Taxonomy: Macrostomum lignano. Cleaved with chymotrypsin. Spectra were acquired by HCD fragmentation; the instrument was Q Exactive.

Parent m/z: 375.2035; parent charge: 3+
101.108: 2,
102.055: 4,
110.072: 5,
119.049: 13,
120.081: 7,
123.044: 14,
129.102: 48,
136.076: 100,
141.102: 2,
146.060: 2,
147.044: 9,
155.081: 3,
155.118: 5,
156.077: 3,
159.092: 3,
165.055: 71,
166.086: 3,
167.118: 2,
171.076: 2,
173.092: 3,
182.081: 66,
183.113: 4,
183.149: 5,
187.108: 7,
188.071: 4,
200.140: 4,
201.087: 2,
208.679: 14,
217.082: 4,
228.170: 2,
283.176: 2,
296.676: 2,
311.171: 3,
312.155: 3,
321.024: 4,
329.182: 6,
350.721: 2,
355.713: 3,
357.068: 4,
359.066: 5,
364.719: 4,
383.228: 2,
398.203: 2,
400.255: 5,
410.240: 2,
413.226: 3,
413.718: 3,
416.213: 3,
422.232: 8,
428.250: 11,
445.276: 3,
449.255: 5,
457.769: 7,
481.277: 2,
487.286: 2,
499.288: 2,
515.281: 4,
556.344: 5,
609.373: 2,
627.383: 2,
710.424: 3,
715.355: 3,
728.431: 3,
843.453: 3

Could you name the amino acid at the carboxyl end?
Y = tyrosine.

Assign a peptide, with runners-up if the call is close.
KAEVKATDVY [99%]

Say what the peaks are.
182.081 (y1+), 200.140 (b2+), 329.182 (b3+), 428.250 (b4+), 556.344 (b5+), 627.383 (b6+), 728.431 (b7+), 364.719 (b7++), 843.453 (b8+), 422.232 (b8++), 183.113 (b2-NH3+), 311.171 (b3-H2O+), 312.155 (b3-NH3+), 410.240 (b4-H2O+), 609.373 (b6-H2O+), 710.424 (b7-H2O+), 355.713 (b7-H2O++), 413.226 (b8-H2O++), 413.718 (b8-NH3++), 101.108 (a1+), 400.255 (a4+), 155.081 (int(AT-H2O)), 173.092 (int(AT)), 201.087 (int(AE)), 217.082 (int(TD)), 228.170 (int(VK)), 416.213 (int(KATD)), 102.055 (immonium E), 136.076 (immonium Y)

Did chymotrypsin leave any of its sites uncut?
No, none.

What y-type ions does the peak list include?
y1.